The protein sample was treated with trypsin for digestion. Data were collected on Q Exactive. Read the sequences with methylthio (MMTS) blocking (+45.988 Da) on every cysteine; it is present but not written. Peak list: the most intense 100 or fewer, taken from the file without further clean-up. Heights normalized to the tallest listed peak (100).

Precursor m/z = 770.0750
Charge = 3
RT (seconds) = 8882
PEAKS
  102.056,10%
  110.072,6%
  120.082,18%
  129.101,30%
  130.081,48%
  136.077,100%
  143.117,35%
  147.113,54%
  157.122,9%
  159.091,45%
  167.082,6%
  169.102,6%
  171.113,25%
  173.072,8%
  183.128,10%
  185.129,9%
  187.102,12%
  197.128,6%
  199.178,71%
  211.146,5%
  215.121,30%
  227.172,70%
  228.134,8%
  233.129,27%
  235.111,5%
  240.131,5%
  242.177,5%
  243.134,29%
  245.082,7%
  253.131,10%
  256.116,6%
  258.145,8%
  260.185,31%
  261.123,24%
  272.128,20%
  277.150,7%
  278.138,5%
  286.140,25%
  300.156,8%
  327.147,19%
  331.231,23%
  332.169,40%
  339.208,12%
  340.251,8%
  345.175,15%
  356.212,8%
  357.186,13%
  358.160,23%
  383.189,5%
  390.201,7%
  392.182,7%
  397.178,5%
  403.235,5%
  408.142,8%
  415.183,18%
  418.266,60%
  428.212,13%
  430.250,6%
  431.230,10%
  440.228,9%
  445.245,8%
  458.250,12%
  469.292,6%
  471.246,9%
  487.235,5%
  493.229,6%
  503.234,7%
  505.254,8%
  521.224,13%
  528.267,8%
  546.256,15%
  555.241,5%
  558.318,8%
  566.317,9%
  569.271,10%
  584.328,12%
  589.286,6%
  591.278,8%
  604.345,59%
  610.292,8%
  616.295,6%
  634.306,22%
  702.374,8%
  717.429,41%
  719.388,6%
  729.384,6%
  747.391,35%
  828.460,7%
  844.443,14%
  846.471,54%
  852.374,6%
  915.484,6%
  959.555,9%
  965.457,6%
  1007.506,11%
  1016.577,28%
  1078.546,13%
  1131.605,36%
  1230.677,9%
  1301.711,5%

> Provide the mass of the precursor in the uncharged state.
2307.203 Da, calculated as (m/z − 1.00728) × 3.

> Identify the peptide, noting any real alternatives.
* LLIEDYPYAVDGLEIWSAIK (very high, 99%)

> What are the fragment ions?
102.056: Imm-E; 129.101: y1-H2O; 136.077: Imm-Y; 143.117: internal AV-CO; 147.113: y1; 159.091: Imm-W; 171.113: internal AV; 185.129: internal AI; 199.178: a2; 227.172: b2; 233.129: internal YP-CO; 243.134: internal IE; 261.123: internal YP; 286.140: internal AVD; 300.156: internal GLE; 331.231: y3; 358.160: internal IED; 408.142: internal EDY; 415.183: internal DGLE; 418.266: y4; 431.230: internal PYAV; 471.246: internal LIED; 521.224: internal IEDY; 546.256: internal PYAVD; 584.328: b5; 604.345: y5; 717.429: y6; 729.384: b6-H2O; 747.391: b6; 828.460: y7-H2O; 844.443: b7; 846.471: y7; 959.555: y8; 1007.506: b8; 1016.577: y9; 1078.546: b9; 1131.605: y10; 1230.677: y11; 1301.711: y12

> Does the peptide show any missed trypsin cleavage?
Zero missed sites.

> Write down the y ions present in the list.
y1, y3, y4, y5, y6, y7, y8, y9, y10, y11 and y12.